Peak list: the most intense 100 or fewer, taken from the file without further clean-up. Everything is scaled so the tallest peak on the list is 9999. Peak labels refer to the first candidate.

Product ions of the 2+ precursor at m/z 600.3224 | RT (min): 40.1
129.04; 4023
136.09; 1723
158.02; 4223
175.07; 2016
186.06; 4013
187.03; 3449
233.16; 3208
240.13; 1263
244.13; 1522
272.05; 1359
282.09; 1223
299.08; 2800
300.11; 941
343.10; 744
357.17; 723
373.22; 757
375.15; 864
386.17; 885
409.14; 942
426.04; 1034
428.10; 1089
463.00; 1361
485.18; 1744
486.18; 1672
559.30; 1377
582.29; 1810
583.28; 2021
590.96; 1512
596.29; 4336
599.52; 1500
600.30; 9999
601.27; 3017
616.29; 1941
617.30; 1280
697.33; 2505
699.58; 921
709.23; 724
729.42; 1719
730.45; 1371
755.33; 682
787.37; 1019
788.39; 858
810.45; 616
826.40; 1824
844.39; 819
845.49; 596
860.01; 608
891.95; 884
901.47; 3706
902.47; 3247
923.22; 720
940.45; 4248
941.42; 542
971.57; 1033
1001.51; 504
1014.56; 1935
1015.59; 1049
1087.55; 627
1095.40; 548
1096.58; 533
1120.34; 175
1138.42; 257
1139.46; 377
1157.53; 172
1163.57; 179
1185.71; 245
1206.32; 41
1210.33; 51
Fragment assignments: 559.30 = y5, 616.29 = y6 +G, 729.42 = y7 +I, 844.39 = y8 +D, 901.47 = y9 +G, 1014.56 = y10 +L, 186.06 = b2 +NA, 299.08 = b3 +L, 755.33 = b8, 129.04 = y1-H2O, 282.09 = b3-NH3, 158.02 = a2, 590.96 = p-H2O 2+, 1015.59 = y10 isotope
Hits:
* NALGDIGNQIGK (prob. 0.99)
Modified residues: none; Molecular formula: C50H86N16O18; Calculated monoisotopic mass: 1198.6306 Da; Precursor error: -0.3 ppm; Cleavages seen: 7 of 11; Neutral mass: 1198.630 Da; Order not fixed by the main ion series: N1-A2, Q9-K12

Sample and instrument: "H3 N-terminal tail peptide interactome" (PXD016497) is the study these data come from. Source species: Xenopus laevis. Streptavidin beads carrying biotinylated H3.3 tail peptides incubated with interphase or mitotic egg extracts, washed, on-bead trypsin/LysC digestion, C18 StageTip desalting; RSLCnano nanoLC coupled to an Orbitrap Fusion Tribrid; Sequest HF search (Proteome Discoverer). Recorded for this sample: material: egg extract; extract: biotinylated H3.3 N-terminal tail peptide pull-down, streptavidin beads. Protease used: trypsin. Fragmentation type: HCD. Low-resolution MS/MS; allow 0.5 m/z on fragment masses.